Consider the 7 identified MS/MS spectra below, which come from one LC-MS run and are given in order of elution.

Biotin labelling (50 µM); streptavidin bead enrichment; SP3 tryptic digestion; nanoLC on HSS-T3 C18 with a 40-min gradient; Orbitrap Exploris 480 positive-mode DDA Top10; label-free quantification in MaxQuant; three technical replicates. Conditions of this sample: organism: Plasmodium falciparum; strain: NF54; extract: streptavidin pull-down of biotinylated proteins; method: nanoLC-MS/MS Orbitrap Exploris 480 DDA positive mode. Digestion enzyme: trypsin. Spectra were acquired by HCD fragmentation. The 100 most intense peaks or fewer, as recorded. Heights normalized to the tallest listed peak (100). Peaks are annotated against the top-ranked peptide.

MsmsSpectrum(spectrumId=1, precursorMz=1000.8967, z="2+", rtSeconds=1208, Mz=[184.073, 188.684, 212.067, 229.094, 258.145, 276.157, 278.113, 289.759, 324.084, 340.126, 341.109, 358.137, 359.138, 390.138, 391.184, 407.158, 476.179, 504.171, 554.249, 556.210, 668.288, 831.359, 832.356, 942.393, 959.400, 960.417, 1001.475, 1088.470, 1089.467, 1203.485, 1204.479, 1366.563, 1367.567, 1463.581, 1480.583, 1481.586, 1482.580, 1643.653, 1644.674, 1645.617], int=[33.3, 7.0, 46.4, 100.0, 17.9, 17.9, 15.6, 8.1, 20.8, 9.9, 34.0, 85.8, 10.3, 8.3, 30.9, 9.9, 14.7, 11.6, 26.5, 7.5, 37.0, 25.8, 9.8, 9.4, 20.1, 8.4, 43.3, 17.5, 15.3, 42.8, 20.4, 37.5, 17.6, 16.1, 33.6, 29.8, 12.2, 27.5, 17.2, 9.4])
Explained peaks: 276.157 is y(2) +EK; 391.184 is y(3) +D; 554.249 is y(4) +Y; 668.288 is y(5) +N; 831.359 is y(6) +Y; 959.400 is y(7) +Q; 1088.470 is y(8) +E; 1203.485 is y(9) +D; 1366.563 is y(10) +Y; 1480.583 is y(11) +N; 1643.653 is y(12) +Y; 229.094 is b(2) +NN; 358.137 is b(3) +E; 258.145 is y(2)-H2O; 942.393 is y(7)-NH3; 1463.581 is y(11)-NH3; 212.067 is b(2)-NH3; 340.126 is b(3)-H2O; 341.109 is b(3)-NH3; 504.171 is b(4)-NH3; 278.113 is internal-YN; 407.158 is internal-NEY; 359.138 is b(3) iso1; 832.356 is y(6) iso1; 1089.467 is y(8) iso1; 1204.479 is y(9) iso1; 1367.567 is y(10) iso1; 1481.586 is y(11) iso1; 1482.580 is y(11) iso2
Suggested sequence: NNEYNYDEQYNYDEK (99%)
Monoisotopic mass: 1999.7708 Da | Precursor mass error: +4.0 ppm | Intensity explained: 82%

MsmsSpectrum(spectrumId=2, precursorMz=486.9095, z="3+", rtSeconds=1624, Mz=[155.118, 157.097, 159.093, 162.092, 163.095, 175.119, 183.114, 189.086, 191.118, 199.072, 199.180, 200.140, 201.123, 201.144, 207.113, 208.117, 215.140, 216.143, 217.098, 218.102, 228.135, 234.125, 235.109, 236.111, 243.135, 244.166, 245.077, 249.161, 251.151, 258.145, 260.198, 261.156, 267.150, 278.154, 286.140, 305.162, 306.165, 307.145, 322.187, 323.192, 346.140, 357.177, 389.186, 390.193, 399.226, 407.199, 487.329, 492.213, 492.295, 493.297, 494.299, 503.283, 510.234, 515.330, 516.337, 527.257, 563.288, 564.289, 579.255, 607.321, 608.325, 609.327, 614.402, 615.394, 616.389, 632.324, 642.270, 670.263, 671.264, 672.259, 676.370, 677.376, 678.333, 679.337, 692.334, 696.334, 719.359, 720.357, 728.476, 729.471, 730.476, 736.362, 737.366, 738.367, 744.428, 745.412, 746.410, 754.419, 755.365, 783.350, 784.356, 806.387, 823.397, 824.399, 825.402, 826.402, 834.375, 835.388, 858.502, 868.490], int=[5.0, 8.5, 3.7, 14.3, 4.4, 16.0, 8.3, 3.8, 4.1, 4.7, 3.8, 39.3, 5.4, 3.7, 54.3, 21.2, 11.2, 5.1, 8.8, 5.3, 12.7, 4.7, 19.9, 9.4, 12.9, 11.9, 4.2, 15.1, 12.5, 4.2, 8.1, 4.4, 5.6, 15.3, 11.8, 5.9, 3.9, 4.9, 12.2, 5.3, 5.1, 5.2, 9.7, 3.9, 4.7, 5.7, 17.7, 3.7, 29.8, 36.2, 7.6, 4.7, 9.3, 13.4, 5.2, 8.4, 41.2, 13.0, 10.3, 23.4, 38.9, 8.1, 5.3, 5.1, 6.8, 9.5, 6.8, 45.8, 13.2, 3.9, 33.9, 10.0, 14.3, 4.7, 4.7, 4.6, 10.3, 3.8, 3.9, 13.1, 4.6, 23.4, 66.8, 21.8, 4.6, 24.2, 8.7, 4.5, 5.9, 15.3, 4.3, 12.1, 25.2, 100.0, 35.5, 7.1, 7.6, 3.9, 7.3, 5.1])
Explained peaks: 278.154 is y(2) +MK; 407.199 is y(3) +E; 563.288 is y(5) +GV; 676.370 is y(6) +L; 251.151 is b(2) +LH; 510.234 is b(5) +GSD; 670.263 is b(6) +C[Carbamidomethyl]; 783.350 is b(7) +I; 389.186 is y(3)-H2O; 642.270 is a(6); 564.289 is y(5) iso1; 671.264 is b(6) iso1; 677.376 is y(6) iso1; 784.356 is b(7) iso1
Suggested sequence: LHGSDC[Carbamidomethyl]ILGVEMK (99%)
Monoisotopic mass: 1457.7007 Da | Precursor mass error: +4.1 ppm | Intensity explained: 18%
Likely co-fragmented peptide: FSEDGIFR/2 at m/z 485.74, with 175.119 is y(1); 235.109 is b(2); 322.187 is y(2); 492.295 is y(4); 607.321 is y(5); 736.362 is y(6); 823.397 is y(7)

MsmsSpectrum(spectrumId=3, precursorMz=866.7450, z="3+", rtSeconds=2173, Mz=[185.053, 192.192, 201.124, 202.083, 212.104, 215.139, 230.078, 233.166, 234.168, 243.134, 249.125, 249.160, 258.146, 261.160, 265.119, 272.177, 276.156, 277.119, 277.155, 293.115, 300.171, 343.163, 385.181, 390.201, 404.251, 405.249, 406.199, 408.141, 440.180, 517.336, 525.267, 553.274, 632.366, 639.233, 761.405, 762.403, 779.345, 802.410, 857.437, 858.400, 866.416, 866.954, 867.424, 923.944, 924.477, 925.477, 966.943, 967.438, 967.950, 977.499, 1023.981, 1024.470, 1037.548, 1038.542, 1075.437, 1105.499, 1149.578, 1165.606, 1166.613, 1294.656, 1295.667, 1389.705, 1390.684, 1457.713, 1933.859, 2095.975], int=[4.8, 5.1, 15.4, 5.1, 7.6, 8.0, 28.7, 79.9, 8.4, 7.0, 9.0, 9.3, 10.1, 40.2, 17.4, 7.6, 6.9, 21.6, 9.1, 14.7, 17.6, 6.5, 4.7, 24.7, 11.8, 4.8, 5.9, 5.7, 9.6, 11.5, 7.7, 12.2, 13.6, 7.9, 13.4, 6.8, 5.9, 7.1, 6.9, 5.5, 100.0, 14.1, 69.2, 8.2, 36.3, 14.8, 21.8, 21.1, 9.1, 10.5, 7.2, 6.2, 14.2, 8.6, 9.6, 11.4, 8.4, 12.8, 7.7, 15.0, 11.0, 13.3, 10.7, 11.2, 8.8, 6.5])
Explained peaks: 276.156 is y(2) +EK; 404.251 is y(3) +K; 517.336 is y(4) +I; 632.366 is y(5) +D; 761.405 is y(6) +E; 924.477 is y(7) +Y; 1037.548 is y(8) +I; 1165.606 is y(9) +Q; 1294.656 is y(10) +E; 1457.713 is y(11) +Y; 966.943 is y(16)^2; 261.160 is b(2) +LF; 390.201 is b(3) +E; 553.274 is b(4) +Y; 258.146 is y(2)-H2O; 233.166 is a(2); 201.124 is internal-IS; 249.125 is internal-FE-CO; 249.160 is internal-YI-CO; 265.119 is internal-EY-CO; 277.119 is internal-FE; 277.155 is internal-YI; 293.115 is internal-EY; 406.199 is internal-EYI; 408.141 is internal-DEY; 440.180 is internal-FEY; 234.168 is a(2) iso1; 762.403 is y(6) iso1; 925.477 is y(7) iso1; 967.438 is y(16)^2 iso1; 1038.542 is y(8) iso1; 1166.613 is y(9) iso1; 1295.667 is y(10) iso1
Suggested sequence: LFEYISGSDEYEQIYEDIKEK (99%)
Monoisotopic mass: 2597.2061 Da | Precursor mass error: +2.7 ppm | Intensity explained: 55%

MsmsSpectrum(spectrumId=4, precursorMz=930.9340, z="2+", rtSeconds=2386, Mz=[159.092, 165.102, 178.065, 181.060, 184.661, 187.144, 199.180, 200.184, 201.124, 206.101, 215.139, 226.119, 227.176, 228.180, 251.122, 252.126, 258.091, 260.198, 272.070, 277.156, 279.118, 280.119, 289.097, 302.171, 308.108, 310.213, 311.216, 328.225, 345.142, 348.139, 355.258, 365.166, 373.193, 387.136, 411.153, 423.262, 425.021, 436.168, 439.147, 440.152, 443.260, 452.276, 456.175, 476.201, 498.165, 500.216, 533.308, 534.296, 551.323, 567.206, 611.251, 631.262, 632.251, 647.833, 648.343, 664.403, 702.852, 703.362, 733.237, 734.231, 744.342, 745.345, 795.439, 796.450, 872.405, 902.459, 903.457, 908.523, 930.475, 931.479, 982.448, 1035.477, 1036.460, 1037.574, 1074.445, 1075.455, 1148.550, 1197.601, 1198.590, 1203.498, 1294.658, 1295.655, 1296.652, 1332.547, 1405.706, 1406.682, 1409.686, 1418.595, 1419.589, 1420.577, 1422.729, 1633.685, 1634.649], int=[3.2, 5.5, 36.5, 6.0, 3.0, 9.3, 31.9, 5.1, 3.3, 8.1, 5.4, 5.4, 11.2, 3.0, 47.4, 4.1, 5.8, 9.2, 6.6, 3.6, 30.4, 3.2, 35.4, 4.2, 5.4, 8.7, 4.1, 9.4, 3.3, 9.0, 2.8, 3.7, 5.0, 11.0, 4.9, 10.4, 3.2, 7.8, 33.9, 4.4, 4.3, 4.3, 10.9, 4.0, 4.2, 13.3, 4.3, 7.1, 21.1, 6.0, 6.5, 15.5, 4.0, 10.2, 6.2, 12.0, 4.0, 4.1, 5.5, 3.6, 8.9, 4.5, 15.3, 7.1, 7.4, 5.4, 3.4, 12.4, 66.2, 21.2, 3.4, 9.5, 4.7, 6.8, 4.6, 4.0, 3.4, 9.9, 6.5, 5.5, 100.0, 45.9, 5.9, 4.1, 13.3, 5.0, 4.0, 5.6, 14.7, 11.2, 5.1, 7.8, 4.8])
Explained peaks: 260.198 is y(2) +LK; 423.262 is y(3) +Y; 551.323 is y(4) +Q; 664.403 is y(5) +I; 795.439 is y(6) +M; 908.523 is y(7) +I; 1037.574 is y(8) +E; 1197.601 is y(9) +C[Carbamidomethyl]; 1294.658 is y(10) +P; 647.833 is y(10)^2; 1422.729 is y(11) +Q; 279.118 is b(2) +MF; 439.147 is b(3) +C[Carbamidomethyl]; 567.206 is b(4) +Q; 533.308 is y(4)-H2O; 534.296 is y(4)-NH3; 1405.706 is y(11)-NH3; 702.852 is y(11)-H2O^2; 251.122 is a(2); 411.153 is a(3); 226.119 is internal-QP; 258.091 is internal-PC[Carbamidomethyl]; 277.156 is internal-YL; 289.097 is internal-C[Carbamidomethyl]Q; 308.108 is internal-FC[Carbamidomethyl]; 373.193 is internal-MIQ; 387.136 is internal-PC[Carbamidomethyl]E; 436.168 is internal-FC[Carbamidomethyl]Q; 500.216 is internal-PC[Carbamidomethyl]EI; 631.262 is internal-PC[Carbamidomethyl]EIM; 744.342 is internal-PC[Carbamidomethyl]EIMI; 252.126 is a(2) iso1; 280.119 is b(2) iso1; 440.152 is b(3) iso1; 745.345 is internal-PC[Carbamidomethyl]EIMI iso1; 1295.655 is y(10) iso1; 1296.652 is y(10) iso2
Suggested sequence: MFC[Carbamidomethyl]QPC[Carbamidomethyl]EIMIQYLK (99%)
Monoisotopic mass: 1859.8442 Da | Precursor mass error: +4.9 ppm | Intensity explained: 55%

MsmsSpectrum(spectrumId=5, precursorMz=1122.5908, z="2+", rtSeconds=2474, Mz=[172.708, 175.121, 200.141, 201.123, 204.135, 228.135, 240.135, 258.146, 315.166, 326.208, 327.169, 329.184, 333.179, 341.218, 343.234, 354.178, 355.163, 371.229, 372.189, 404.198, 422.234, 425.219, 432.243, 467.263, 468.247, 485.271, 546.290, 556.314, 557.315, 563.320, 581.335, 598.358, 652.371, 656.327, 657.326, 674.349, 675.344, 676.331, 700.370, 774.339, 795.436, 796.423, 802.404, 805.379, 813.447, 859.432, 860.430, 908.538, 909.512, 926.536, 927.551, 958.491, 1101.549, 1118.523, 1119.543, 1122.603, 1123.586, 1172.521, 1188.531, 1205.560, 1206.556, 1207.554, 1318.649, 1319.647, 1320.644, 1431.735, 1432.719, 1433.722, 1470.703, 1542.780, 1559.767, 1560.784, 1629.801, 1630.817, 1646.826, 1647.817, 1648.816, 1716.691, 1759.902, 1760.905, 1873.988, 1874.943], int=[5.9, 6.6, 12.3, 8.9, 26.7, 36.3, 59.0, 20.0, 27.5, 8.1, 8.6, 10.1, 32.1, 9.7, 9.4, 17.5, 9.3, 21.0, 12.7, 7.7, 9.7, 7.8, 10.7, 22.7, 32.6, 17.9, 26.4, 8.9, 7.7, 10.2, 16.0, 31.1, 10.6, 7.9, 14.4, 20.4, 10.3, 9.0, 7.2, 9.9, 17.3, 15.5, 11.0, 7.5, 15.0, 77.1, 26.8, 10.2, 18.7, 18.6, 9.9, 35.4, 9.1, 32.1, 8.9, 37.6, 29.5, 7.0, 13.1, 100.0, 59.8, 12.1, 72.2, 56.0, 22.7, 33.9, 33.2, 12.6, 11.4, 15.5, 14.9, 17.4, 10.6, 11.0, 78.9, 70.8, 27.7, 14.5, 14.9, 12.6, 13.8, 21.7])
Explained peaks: 204.135 is y(2) +GK; 333.179 is y(3) +E; 432.243 is y(4) +V; 546.290 is y(5) +N; 674.349 is y(6) +Q; 802.404 is y(7) +Q; 859.432 is y(8) +G; 958.491 is y(9) +V; 1118.523 is y(10) +C[Carbamidomethyl]; 1205.560 is y(11) +S; 1318.649 is y(12) +I; 1431.735 is y(13) +I; 1559.767 is y(14) +Q; 1646.826 is y(15) +S; 1759.902 is y(16) +I; 258.146 is b(3) +GSI; 371.229 is b(4) +I; 485.271 is b(5) +N; 598.358 is b(6) +I; 813.447 is b(8) +SQ; 926.536 is b(9) +I; 315.166 is y(3)-H2O; 656.327 is y(6)-H2O; 657.326 is y(6)-NH3; 1188.531 is y(11)-NH3; 1542.780 is y(14)-NH3; 1629.801 is y(15)-NH3; 240.135 is b(3)-H2O; 467.263 is b(5)-H2O; 468.247 is b(5)-NH3; 581.335 is b(6)-NH3; 795.436 is b(8)-H2O; 796.423 is b(8)-NH3; 908.538 is b(9)-H2O; 909.512 is b(9)-NH3; 343.234 is a(4); 200.141 is internal-IN-CO; 201.123 is internal-SI; 228.135 is internal-IN; 329.184 is internal-ISQ; 341.218 is internal-IIN; 860.430 is y(8) iso1; 1206.556 is y(11) iso1; 1207.554 is y(11) iso2; 1319.647 is y(12) iso1; 1320.644 is y(12) iso2; 1560.784 is y(14) iso1; 1630.817 is y(15)-NH3 iso1; 1647.817 is y(15) iso1; 1648.816 is y(15) iso2; 1760.905 is y(16) iso1
Suggested sequence: GSIINISQIISC[Carbamidomethyl]VGQQNVEGK (99%)
Monoisotopic mass: 2243.1580 Da | Precursor mass error: +4.0 ppm | Intensity explained: 78%

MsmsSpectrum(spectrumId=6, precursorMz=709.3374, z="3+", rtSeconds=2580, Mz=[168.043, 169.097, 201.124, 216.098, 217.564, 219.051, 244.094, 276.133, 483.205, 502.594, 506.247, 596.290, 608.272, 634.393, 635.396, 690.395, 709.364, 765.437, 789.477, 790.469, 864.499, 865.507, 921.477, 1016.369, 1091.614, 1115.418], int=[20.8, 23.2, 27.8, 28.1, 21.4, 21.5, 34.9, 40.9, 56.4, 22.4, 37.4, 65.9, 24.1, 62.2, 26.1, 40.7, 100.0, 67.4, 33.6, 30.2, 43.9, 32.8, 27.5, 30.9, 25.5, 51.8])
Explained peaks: 634.393 is y(5); 765.437 is y(6) +M; 864.499 is y(7) +V; 244.094 is b(2) +NE; 1016.369 is b(8); 1115.418 is b(9) +V; 216.098 is a(2); 506.247 is internal-VMFQ; 635.396 is y(5) iso1; 865.507 is y(7) iso1
Suggested sequence: NEEEFHDDVFVMFQVLK (90%)
Monoisotopic mass: 2124.9826 Da | Precursor mass error: +3.6 ppm | Intensity explained: 42%

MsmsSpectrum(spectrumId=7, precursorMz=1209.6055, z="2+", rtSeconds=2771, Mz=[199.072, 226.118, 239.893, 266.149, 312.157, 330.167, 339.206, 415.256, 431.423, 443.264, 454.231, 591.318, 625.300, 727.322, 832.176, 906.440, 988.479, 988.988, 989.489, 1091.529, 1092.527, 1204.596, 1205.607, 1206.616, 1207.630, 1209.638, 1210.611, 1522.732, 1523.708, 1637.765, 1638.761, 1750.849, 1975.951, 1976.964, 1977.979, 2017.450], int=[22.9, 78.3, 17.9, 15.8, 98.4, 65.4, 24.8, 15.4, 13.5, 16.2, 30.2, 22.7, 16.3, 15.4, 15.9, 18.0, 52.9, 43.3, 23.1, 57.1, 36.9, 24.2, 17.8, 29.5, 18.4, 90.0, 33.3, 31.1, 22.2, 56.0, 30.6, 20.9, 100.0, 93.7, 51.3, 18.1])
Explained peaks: 591.318 is y(5); 906.440 is y(7) +WE; 1091.529 is y(9) +GQ; 1204.596 is y(10) +I; 1522.732 is y(13) +GNF; 1637.765 is y(14) +D; 1750.849 is y(15) +I; 1975.951 is y(17) +PQ; 988.479 is y(17)^2; 330.167 is b(3) +ESL; 199.072 is b(2)-H2O; 312.157 is b(3)-H2O; 226.118 is internal-PQ; 339.206 is internal-IPQ; 454.231 is internal-PQID; 988.988 is y(17)^2 iso1; 989.489 is y(17)^2 iso2; 1092.527 is y(9) iso1; 1205.607 is y(10) iso1; 1638.761 is y(14) iso1; 1976.964 is y(17) iso1; 1977.979 is y(17) iso2
Suggested sequence: ESLIPQIDGNFIGQWEMEALK (90%)
Monoisotopic mass: 2417.1937 Da | Precursor mass error: +1.1 ppm | Intensity explained: 75%